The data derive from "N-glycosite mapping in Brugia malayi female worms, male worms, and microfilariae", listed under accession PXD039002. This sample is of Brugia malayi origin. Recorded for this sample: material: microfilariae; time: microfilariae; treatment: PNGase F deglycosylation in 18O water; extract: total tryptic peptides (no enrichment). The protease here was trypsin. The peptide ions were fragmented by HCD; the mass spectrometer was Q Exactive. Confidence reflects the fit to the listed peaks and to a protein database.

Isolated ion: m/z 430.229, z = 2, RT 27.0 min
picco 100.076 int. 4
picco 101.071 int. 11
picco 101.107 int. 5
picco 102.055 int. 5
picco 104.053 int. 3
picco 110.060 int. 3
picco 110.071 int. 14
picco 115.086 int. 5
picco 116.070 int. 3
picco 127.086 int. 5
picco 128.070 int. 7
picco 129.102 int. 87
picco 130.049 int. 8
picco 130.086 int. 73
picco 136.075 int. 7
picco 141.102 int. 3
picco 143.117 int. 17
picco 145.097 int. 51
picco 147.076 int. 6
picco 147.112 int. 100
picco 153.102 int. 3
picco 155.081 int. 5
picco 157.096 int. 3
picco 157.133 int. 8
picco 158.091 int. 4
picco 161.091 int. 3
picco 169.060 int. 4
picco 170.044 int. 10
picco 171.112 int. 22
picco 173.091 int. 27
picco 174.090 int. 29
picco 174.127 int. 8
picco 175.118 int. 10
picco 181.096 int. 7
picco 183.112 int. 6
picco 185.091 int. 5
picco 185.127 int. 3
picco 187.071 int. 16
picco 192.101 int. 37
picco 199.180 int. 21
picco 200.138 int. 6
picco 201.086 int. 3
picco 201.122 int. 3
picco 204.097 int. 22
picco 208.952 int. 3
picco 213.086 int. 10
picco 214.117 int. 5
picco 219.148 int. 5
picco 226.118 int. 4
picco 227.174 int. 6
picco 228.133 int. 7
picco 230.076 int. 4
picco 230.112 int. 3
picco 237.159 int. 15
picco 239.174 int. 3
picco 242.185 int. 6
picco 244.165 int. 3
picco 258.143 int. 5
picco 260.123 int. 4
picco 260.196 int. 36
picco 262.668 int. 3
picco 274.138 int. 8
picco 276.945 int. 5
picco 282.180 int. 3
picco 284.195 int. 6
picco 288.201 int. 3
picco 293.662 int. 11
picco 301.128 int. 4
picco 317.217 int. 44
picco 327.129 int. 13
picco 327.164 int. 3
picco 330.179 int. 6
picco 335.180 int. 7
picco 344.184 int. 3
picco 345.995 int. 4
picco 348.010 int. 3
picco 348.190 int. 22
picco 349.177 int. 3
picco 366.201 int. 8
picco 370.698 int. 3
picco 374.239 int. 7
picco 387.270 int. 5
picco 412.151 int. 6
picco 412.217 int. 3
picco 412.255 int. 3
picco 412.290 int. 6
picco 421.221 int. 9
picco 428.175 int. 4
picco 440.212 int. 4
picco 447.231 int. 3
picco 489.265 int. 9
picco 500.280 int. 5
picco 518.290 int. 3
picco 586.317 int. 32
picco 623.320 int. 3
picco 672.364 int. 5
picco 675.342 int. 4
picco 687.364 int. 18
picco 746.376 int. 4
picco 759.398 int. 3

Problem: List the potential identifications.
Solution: TATPDNLK
Confidence in the match: 99%
Close rivals: none

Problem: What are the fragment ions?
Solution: 147.112 [y1], 260.196 [y2], 374.239 [y3], 489.265 [y4], 586.317 [y5], 293.662 [y5(2+)], 687.364 [y6], 344.184 [y6(2+)], 173.091 [b2], 274.138 [b3], 129.102 [y1-H2O], 130.086 [y1-NH3], 242.185 [y2-H2O], 335.180 [y6-H2O(2+)], 370.698 [y7-H2O(2+)], 155.081 [b2-H2O], 145.097 [a2], 421.221 [prec-H2O(2+)], 327.129 [internal PDN], 428.175 [internal TPDN], 440.212 [internal PDNL], 101.107 [Imm-K]

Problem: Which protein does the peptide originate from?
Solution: Histone deacetylase (Bma-hda-1, A0A0H5S053), residues 78 to 85.